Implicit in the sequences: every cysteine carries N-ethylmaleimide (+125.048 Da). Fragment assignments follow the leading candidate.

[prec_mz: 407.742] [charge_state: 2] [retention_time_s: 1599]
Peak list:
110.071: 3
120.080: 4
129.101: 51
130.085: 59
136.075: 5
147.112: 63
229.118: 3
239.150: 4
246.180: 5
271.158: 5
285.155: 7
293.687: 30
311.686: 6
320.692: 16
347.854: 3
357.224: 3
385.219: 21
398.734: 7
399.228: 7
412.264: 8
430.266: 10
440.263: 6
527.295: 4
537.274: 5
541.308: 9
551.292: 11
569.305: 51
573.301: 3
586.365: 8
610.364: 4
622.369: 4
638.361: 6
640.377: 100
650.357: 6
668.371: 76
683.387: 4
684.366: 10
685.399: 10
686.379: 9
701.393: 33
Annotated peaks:
  129.101 y1-H2O
  130.085 y1-NH3
  147.112 y1
  229.118 b2
  246.180 y2
  285.155 b5++
  293.687 y5++
  357.224 a3
  385.219 b3
  398.734 precursor-H2O++
  399.228 precursor-NH3++
  430.266 y4
  440.263 internal RPSV
  541.308 a5
  551.292 b5-H2O
  569.305 b5
  586.365 y5
  640.377 a6
  650.357 b6-H2O
  668.371 b6
  683.387 y6-H2O
  684.366 y6-NH3
  701.393 y6
Match: LDRPSVK, 98%
PTMs: none; Elemental formula: C35H63N11O11; Intensity explained: 85%; Peptide ends: one end was not made by the enzyme; Residues whose order the peaks leave open: P4-S5

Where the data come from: The study covers Yarrowia lipolytica and Rhodotorula toruloides. Sample conditions: strain: IFO0880; material: cells; method: label-free data-dependent acquisition, Orbitrap Fusion Lumos. The enzyme used for digestion was trypsin. Fragmentation by HCD.